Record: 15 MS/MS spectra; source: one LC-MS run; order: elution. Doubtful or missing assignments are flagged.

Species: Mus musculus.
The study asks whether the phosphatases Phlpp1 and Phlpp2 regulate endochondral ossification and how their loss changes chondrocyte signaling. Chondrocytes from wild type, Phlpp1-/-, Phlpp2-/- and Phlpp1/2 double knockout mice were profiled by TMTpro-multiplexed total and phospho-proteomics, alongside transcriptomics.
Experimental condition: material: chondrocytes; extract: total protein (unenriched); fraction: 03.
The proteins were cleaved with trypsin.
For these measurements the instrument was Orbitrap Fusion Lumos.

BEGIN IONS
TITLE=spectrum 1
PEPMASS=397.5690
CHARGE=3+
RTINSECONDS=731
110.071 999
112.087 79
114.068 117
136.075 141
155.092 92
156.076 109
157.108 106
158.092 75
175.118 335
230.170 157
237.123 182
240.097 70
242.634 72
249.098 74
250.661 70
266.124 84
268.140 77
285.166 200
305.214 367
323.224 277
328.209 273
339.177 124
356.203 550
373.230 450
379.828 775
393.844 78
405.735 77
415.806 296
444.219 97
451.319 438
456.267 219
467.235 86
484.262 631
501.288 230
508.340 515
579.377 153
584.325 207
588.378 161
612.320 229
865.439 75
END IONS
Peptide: RQAQQAGK[TMTpro] - 0.99
Calculated monoisotopic mass: 1189.6852 Da | Backbone bonds with an ion: 6 of 7 | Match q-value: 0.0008 | Organism: Mus musculus | Observed mass: 1189.685 Da | Order taken from the database: R1-Q2
Identified fragments: {"b4": 484.262, "b3": 356.203, "y2": 508.340, "y1": 451.319, "whole tag": 305.214, "a3": 328.209, "b5": 612.320, "a4": 456.267, "a5": 584.325, "b2": 285.166, "y3": 579.377, "b3-NH3": 339.177, "b4-NH3": 467.235, "R-NH3 immonium": 112.087, "b2-NH3": 268.140, "b4²⁺": 242.634}

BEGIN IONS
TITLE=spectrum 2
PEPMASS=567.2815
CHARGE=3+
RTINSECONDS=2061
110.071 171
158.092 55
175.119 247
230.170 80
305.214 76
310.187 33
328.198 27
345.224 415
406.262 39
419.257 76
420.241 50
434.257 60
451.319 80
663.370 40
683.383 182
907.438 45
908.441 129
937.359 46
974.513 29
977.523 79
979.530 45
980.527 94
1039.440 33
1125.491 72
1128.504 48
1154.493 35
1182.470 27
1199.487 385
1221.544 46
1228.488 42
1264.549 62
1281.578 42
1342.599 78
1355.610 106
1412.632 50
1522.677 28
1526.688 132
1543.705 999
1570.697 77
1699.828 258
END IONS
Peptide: [TMTpro]-NPQNSSQSADGLR, carrying a sodium ion in place of a proton (+21.982 Da) at an undetermined site - 0.40
Observed mass: 1698.823 Da
Identified fragments: {"y3": 345.224, "precursor": 1699.828, "y1": 175.119, "b10": 1355.610, "b1": 419.257, "whole tag": 305.214, "y12-NH3": 1264.549, "y1-NH3": 158.092, "b11": 1412.632, "y12": 1281.578, "y10-NH3": 1039.440, "y3-NH3": 328.198}

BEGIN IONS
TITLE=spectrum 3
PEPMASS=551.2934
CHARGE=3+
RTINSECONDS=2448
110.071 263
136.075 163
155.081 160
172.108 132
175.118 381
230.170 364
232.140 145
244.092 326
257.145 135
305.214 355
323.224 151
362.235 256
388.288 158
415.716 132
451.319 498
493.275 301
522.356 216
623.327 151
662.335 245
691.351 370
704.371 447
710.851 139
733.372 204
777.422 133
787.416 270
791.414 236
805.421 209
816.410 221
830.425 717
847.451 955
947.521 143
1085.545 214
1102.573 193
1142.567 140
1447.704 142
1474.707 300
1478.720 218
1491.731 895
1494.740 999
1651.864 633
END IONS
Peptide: [TMTpro]-GMGPGTPAGYGR[Methyl]GR - 0.85
Calculated monoisotopic mass: 1650.8585 Da | Backbone bonds with an ion: 7 of 13 | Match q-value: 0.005 | Organism: Mus musculus | Observed mass: 1650.858 Da | Order taken from the database: P4-G5, P7-R12
Identified fragments: {"y8": 847.451, "y8-NH3": 830.425, "precursor": 1651.864, "b5": 704.371, "y1": 175.118, "whole tag": 305.214, "b2": 493.275, "b1": 362.235, "y6-NH3": 662.335, "y11-NH3": 1085.545, "b6": 805.421, "y7-NH3": 733.372, "y11": 1102.573, "Y immonium": 136.075, "internal GP": 155.081, "y2": 232.140, "y12-NH3": 1142.567, "a6": 777.422, "y8-NH3²⁺": 415.716}

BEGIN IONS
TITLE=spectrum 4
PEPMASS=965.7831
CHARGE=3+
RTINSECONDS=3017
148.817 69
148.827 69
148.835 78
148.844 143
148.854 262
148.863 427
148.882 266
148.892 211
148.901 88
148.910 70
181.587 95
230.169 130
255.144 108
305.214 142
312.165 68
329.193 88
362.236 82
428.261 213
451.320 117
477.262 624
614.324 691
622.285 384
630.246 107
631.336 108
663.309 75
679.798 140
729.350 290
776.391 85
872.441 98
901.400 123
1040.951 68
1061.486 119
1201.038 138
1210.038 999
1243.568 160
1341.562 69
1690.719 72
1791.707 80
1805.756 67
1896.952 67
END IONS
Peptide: [TMTpro]-GDPGPSGPP[Oxidation]GIP[Oxidation]GDDGERGDDGEVGPR - 0.35
Observed mass: 2894.327 Da
Identified fragments: {"y25²⁺": 1210.038, "y6": 614.324, "b2": 477.262, "y12²⁺": 622.285, "y7": 729.350, "y4": 428.261, "y12": 1243.568, "whole tag": 305.214, "y13²⁺": 679.798, "y25-H2O²⁺": 1201.038, "y9": 901.400, "b4": 631.336, "y2-NH3": 255.144, "b7": 872.441, "y3": 329.193, "b1": 362.236, "y13-NH3": 1341.562, "y21²⁺": 1040.951, "y3-NH3": 312.165}

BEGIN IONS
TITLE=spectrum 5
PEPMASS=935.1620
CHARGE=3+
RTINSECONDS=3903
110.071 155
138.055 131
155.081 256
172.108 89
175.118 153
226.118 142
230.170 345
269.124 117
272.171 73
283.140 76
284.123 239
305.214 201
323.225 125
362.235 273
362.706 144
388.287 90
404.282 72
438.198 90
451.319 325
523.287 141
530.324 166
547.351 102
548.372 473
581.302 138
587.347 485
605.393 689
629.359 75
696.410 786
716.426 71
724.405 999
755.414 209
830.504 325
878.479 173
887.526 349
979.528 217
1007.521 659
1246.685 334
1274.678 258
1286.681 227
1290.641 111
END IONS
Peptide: [TMTpro]-GPAGHPGEPGLPGSPGNMGPQGPK[TMTpro] isolated at M+2 - 0.99
Calculated monoisotopic mass: 2800.4576 Da | Backbone bonds with an ion: 14 of 23 | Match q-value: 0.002 | Organism: Mus musculus | Observed mass: 2802.464 Da (M+2 peak) | Order taken from the database: P2-A3, P6-G7, P9-G10, P12-S14, P15-M18, P20-Q21
Identified fragments: {"b5": 724.405, "a5": 696.410, "y3": 605.393, "b8": 1007.521, "b4": 587.347, "y2": 548.372, "y6": 887.526, "a11": 1246.685, "y5": 830.504, "y1": 451.319, "b1": 362.235, "b11": 1274.678, "internal PG": 155.081, "internal PGE": 284.123, "y10": 1286.681, "a8": 979.528, "whole tag": 305.214, "b7": 878.479, "b3": 530.324, "H immonium": 110.071, "b5²⁺": 362.706, "internal PQ": 226.118, "b10²⁺": 581.302, "internal PGN": 269.124, "internal PGEPG": 438.198, "internal GPQ": 283.140, "y4-NH3": 716.426}

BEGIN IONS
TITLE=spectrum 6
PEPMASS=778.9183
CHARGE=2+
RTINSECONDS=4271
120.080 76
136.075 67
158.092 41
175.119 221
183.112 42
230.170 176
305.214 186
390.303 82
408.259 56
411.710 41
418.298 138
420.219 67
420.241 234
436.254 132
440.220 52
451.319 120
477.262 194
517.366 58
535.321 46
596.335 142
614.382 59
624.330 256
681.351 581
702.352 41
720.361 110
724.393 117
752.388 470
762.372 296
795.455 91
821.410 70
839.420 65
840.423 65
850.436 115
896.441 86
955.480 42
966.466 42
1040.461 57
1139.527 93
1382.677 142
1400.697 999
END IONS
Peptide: [TMTpro]-IVYDVSGAASDR - 0.60
Observed mass: 1555.822 Da
Identified fragments: {"y8": 762.372, "y1": 175.119, "whole tag": 305.214, "b1": 418.298, "y11": 1139.527, "b4": 795.455, "a1": 390.303, "Y immonium": 136.075, "b2": 517.366, "y10": 1040.461, "y1-NH3": 158.092}

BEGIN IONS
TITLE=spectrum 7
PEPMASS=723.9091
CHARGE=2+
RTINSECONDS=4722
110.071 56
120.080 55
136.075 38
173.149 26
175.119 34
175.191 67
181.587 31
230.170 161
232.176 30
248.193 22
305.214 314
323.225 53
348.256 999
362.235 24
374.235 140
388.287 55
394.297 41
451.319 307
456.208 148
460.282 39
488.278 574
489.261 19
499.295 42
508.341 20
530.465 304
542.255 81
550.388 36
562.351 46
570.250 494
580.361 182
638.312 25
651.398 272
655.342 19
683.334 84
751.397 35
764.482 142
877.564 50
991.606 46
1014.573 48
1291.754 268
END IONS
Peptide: [TMTpro]-C[Trioxidation]NLLAEK[TMTpro] - 0.90
Calculated monoisotopic mass: 1445.8045 Da | Backbone bonds with an ion: 6 of 6 | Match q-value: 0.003 | Observed mass: 1445.804 Da | Order taken from the database: none
Identified fragments: {"b2": 570.250, "whole tag": 305.214, "y1": 451.319, "y3": 651.398, "y2": 580.361, "b1": 456.208, "y4": 764.482, "y4-NH3²⁺": 374.235, "b3": 683.334, "a2": 542.255, "y5": 877.564, "y6": 991.606, "y2-H2O": 562.351, "a3": 655.342}

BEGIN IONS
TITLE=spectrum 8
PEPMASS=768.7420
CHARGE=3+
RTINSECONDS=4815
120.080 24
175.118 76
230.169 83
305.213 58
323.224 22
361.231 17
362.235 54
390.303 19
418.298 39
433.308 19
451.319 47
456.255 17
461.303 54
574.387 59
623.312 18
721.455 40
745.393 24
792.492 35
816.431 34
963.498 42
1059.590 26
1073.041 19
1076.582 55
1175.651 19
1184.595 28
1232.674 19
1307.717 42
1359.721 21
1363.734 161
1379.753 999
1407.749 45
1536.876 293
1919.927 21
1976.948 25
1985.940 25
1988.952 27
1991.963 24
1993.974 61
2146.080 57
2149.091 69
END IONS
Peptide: [TMTpro]-GAGTGGLGLTVEGPC[Carbamidomethyl]EAK[TMTpro] plus a sodium ion in place of a proton (+21.982 Da), site not determined - 0.35 or [TMTpro]-C[Carbamidomethyl]ASM[Oxidation]RMAQLQLENK[TMTpro] - 0.10
Observed mass: 2303.204 Da
Identified fragments under the best match: {"whole tag": 305.213, "b1": 362.235, "y1": 451.319, "y17-NH3²⁺": 963.498, "y1-H2O": 433.308}

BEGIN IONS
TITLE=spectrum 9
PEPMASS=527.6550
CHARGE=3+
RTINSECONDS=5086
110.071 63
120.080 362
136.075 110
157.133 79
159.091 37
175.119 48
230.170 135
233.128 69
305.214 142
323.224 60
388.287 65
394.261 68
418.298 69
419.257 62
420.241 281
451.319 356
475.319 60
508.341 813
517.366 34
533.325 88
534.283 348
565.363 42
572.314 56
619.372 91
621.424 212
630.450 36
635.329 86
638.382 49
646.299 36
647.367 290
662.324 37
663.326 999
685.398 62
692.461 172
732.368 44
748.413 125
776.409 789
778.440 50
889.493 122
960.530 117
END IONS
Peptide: [TMTpro]-N[Deamidated]NELIAIGK[TMTpro] - 0.60 or [TMTpro]-NN[Deamidated]ELIAIGK[TMTpro] - 0.35
Organism: Mus musculus | Observed mass: 1579.943 Da
Identified fragments under the best match: {"b3": 663.326, "y2": 508.341, "b4": 776.409, "y1": 451.319, "b2": 534.283, "b1": 420.241, "y3": 621.424, "y4": 692.461, "whole tag": 305.214, "a4": 748.413, "b5": 889.493, "b6": 960.530, "a3": 635.329, "b3-NH3": 646.299}

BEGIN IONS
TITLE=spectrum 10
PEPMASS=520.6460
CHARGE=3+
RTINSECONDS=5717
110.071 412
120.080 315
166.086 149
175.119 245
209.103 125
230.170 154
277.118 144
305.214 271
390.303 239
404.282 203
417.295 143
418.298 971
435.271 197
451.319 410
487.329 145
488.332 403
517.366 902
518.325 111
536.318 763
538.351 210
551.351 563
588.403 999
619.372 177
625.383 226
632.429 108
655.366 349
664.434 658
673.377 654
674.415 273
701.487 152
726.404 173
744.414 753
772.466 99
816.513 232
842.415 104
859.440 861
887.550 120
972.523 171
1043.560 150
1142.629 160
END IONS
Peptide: [TMTpro]-IVALN[Deamidated]AHTFLR - 0.99
Calculated monoisotopic mass: 1558.9156 Da | Backbone bonds with an ion: 9 of 10 | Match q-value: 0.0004 | Observed mass: 1558.916 Da | Order taken from the database: F9-L10
Identified fragments: {"b3": 588.403, "b1": 418.298, "b2": 517.366, "y7": 859.440, "y4": 536.318, "y6": 744.414, "y5": 673.377, "H immonium": 110.071, "y5-H2O": 655.366, "F immonium": 120.080, "whole tag": 305.214, "y1": 175.119, "a1": 390.303, "b5": 816.513, "y3": 435.271, "y6-H2O": 726.404, "y8": 972.523, "y10": 1142.629, "b4": 701.487, "y9": 1043.560, "internal AH": 209.103, "b6": 887.550, "y7-NH3": 842.415}

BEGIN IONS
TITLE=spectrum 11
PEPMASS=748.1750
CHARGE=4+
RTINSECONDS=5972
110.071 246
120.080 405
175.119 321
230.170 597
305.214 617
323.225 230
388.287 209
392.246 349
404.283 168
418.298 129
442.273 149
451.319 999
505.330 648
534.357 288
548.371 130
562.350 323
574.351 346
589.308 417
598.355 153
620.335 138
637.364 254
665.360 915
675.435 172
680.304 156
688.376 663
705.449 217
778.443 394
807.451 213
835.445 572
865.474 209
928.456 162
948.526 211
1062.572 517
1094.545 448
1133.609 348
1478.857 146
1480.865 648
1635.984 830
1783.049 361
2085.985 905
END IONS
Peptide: [TMTpro]-SLC[Carbamidomethyl]LSN[Deamidated]GGIFPETHRPLLLQK[TMTpro] - 0.90
Calculated monoisotopic mass: 2988.6716 Da | Backbone bonds with an ion: 10 of 20 | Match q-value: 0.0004 | Organism: Mus musculus | Observed mass: 2988.671 Da | Order taken from the database: N6-G8, P11-E12, T13-Q20
Identified fragments: {"y1": 451.319, "b3": 665.360, "y11": 1635.984, "b2": 505.330, "whole tag": 305.214, "b8": 1094.545, "F immonium": 120.080, "b4": 778.443, "y12": 1783.049, "b1": 392.246, "y2-NH3": 562.350, "a3": 637.364, "H immonium": 110.071, "y9²⁺": 705.449, "b5": 865.474, "y3-NH3": 675.435}

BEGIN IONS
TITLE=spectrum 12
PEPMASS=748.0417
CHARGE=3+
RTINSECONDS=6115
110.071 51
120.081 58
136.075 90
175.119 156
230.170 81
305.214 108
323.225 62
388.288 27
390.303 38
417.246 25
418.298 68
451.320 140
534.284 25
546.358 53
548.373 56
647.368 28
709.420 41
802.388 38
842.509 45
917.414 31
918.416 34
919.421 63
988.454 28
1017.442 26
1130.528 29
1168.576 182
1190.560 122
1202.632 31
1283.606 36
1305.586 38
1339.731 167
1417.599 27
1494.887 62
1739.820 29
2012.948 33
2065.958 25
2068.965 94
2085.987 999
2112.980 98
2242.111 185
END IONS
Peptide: [TMTpro]-LQYVEDGVYSMQVASAR + a sodium ion in place of a proton (+21.982 Da) (site open) - 0.40
Observed mass: 2241.103 Da
Identified fragments: {"precursor": 2242.111, "y11": 1168.576, "y1": 175.119, "whole tag": 305.214, "Y immonium": 136.075, "b1": 418.298, "b2": 546.358, "b3": 709.420, "y12": 1305.586, "a1": 390.303, "b12": 1739.820, "y13-NH3": 1417.599}

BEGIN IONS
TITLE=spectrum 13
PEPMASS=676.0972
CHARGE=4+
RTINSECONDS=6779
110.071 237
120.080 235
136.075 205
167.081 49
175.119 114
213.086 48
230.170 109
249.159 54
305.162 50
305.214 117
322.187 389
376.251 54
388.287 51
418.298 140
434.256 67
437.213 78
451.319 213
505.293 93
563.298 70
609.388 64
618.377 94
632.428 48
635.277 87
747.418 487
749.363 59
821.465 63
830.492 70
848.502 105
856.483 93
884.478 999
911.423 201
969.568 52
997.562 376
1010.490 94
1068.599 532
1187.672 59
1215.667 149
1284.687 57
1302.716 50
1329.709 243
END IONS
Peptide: [TMTpro]-AELEHIAFNPSLVYLM[Oxidation]DDFR isolated at M+1 - 0.90 or [TMTpro]-AELEHIAFNP[Oxidation]SLVYLMDDFR isolated at M+1 - 0.05
Calculated monoisotopic mass: 2699.3590 Da | Backbone bonds with an ion: 12 of 19 | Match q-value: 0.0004 | Organism: Mus musculus | Observed mass: 2700.360 Da (M+1 peak) | Order taken from the database: P10-D17
Identified fragments under the best match: {"b5": 884.478, "b7": 1068.599, "b4": 747.418, "y2": 322.187, "b6": 997.562, "b9": 1329.709, "H immonium": 110.071, "F immonium": 120.080, "Y immonium": 136.075, "y7-CH4SO": 911.423, "b8": 1215.667, "whole tag": 305.214, "y1": 175.119, "b3": 618.377, "y8-CH4SO": 1010.490, "b2": 505.293, "a5": 856.483, "y5-CH4SO": 635.277, "y3": 437.213, "a8": 1187.672, "b1": 376.251, "a6": 969.568, "y2-NH3": 305.162}

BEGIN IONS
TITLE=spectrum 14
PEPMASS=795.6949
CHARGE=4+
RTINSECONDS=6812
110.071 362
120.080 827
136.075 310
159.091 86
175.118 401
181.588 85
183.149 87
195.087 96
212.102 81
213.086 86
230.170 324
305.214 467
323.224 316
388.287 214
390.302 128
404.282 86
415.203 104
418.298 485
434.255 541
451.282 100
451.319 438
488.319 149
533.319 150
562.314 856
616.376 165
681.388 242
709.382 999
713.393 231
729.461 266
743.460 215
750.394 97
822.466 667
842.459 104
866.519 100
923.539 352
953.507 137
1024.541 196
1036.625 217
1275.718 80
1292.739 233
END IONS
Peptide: [TMTpro]-EQFLMAISDK[TMTpro]DQQLGHLQSLLR isolated at M+1 - 0.99
Calculated monoisotopic mass: 3177.7465 Da | Backbone bonds with an ion: 14 of 21 | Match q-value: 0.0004 | Organism: Mus musculus | Observed mass: 3178.750 Da (M+1 peak) | Order taken from the database: I7-D11, S19-L21
Identified fragments: {"b3": 709.382, "b2": 562.314, "F immonium": 120.080, "b4": 822.466, "b1": 434.255, "whole tag": 305.214, "y1": 175.118, "H immonium": 110.071, "y8": 923.539, "y6": 729.461, "y11": 1292.739, "y9": 1036.625, "b6": 1024.541, "y5": 616.376, "y4": 488.319, "b5": 953.507, "y7": 866.519, "internal SDK[TMTpro]D": 750.394, "internal GH": 195.087, "y11-NH3": 1275.718}

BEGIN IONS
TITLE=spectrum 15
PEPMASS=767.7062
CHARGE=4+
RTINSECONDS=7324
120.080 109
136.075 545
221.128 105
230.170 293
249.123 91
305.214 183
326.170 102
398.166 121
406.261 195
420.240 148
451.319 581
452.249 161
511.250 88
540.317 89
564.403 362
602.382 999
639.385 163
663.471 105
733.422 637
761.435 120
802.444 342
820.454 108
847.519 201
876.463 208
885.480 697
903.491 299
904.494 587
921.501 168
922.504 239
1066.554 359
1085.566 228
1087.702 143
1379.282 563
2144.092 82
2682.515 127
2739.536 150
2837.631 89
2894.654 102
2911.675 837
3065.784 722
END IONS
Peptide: no confident match
Observed mass: 3066.796 Da